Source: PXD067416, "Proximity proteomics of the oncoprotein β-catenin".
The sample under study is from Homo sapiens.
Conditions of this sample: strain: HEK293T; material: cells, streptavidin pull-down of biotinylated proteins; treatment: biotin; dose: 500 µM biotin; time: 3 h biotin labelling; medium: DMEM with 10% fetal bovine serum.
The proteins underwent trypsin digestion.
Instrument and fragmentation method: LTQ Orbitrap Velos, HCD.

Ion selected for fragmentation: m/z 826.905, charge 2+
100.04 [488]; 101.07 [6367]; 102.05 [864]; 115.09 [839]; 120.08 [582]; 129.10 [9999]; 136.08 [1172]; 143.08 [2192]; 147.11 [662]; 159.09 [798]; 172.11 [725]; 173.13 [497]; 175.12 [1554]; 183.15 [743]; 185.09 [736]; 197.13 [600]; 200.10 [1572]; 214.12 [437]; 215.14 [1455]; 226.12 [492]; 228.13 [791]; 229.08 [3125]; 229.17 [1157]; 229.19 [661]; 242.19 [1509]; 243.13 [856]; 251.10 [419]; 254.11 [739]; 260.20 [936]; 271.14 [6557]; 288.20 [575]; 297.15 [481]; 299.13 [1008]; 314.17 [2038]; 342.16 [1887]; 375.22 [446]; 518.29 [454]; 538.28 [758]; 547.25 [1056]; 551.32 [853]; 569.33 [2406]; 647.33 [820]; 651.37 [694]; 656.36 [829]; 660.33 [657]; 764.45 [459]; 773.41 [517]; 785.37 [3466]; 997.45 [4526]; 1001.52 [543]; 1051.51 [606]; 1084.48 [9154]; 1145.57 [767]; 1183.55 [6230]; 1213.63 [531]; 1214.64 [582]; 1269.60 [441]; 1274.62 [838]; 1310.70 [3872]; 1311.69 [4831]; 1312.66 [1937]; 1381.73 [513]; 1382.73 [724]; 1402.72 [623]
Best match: (ac)-GEIKVSPDYNWFR
Confidence: very high, 99%
Lower-ranked matches: none found
Formula: C77H109N19O22
Monoisotopic mass: 1651.7995 Da
Backbone bonds with an ion: 8 of 12
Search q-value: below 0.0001
From protein: Maspardin (SPG21, Q9NZD8)
Neutral mass: 1651.795 Da
Fragment matches:
100.04 [488] b1; 101.07 [6367] ?; 102.05 [864] imm(E); 115.09 [839] ?; 120.08 [582] imm(F); 129.10 [9999] ?; 136.08 [1172] imm(Y); 143.08 [2192] ?; 147.11 [662] ?; 159.09 [798] imm(W); 172.11 [725] ?; 173.13 [497] ?; 175.12 [1554] y1; 183.15 [743] ?; 185.09 [736] ?; 197.13 [600] ?; 200.10 [1572] ?; 214.12 [437] ?; 215.14 [1455] ?; 226.12 [492] ?; 228.13 [791] ?; 229.08 [3125] b2; 229.17 [1157] ?; 229.19 [661] ?; 242.19 [1509] ?; 243.13 [856] ?; 251.10 [419] ?; 254.11 [739] ?; 260.20 [936] ?; 271.14 [6557] ?; 288.20 [575] ?; 297.15 [481] ?; 299.13 [1008] ?; 314.17 [2038] a3; 342.16 [1887] b3; 375.22 [446] ?; 518.29 [454] ?; 538.28 [758] ?; 547.25 [1056] ?; 551.32 [853] b5-H2O; 569.33 [2406] b5; 647.33 [820] ?; 651.37 [694] ?; 656.36 [829] b6; 660.33 [657] ?; 764.45 [459] ?; 773.41 [517] ?; 785.37 [3466] y5; 997.45 [4526] y7; 1001.52 [543] ?; 1051.51 [606] ?; 1084.48 [9154] y8; 1145.57 [767] ?; 1183.55 [6230] y9; 1213.63 [531] ?; 1214.64 [582] ?; 1269.60 [441] ?; 1274.62 [838] ?; 1310.70 [3872] ?; 1311.69 [4831] ?; 1312.66 [1937] ?; 1381.73 [513] ?; 1382.73 [724] ?; 1402.72 [623] ?
Probably co-isolated: AAQAPSSFQLLYDLK (2+), giving 143.08 b2; 147.11 y1; 260.20 y2; 271.14 b3; 375.22 y3; 538.28 y4; 651.37 y5; 764.45 y6; 1213.63 y10; 1310.70 y11; 1381.73 y12